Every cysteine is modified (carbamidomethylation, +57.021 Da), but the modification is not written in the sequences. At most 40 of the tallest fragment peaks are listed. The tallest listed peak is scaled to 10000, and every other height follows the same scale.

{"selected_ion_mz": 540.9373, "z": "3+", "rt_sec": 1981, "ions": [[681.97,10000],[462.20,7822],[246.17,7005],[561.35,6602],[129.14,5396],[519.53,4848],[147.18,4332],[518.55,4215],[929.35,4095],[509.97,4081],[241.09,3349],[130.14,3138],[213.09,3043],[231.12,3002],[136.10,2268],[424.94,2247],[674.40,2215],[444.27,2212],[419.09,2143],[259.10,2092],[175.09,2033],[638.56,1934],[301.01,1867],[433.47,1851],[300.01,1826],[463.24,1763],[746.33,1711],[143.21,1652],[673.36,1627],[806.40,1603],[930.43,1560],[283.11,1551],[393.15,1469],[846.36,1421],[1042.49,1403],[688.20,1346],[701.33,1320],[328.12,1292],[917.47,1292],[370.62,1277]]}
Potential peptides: {"EESTEKENLVTDVK": "99%"}
Mods: none
Formula: C67H113N17O29
Monoisotopic mass: 1619.7890 Da
Mass error: +0.7 ppm
Matched intensity: 61%
Backbone bonds with an ion: 9 of 13
Protein match: Uncharacterized protein si:dkey-88l16.3 isoform X1 (si:dkey-88l16.3, A0AC58GLH5)
Position in protein: 3851-3864
Observed mass: 1619.790 Da
Order not fixed by the main ion series: T4-K6, E7-N8, T11-D12
Labelled peaks:
ion	m/z
y1-H2O+	129.14
y1+	147.18
a2+	231.12
b2-H2O+	241.09
y2+	246.17
b2+	259.10
b3-H2O+	328.12
y4-H2O+	444.27
y4+	462.20
y4+ M+1	463.24
y5+	561.35
y11++	638.56
y6+	674.40
y12++	681.97
b12++	688.20
y13++	746.33
y8+	917.47
b8-H2O+	929.35
b8-H2O+ M+1	930.43
b9-H2O+	1042.49

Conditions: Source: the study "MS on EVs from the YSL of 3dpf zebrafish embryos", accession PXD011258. The sample was taken from Danio rerio. Experimental condition: material: extracellular vesicles. The digest was prepared with trypsin. Instrument and fragmentation method: LTQ Orbitrap, HCD. Fragments were measured at unit resolution, so match them within 0.5 m/z.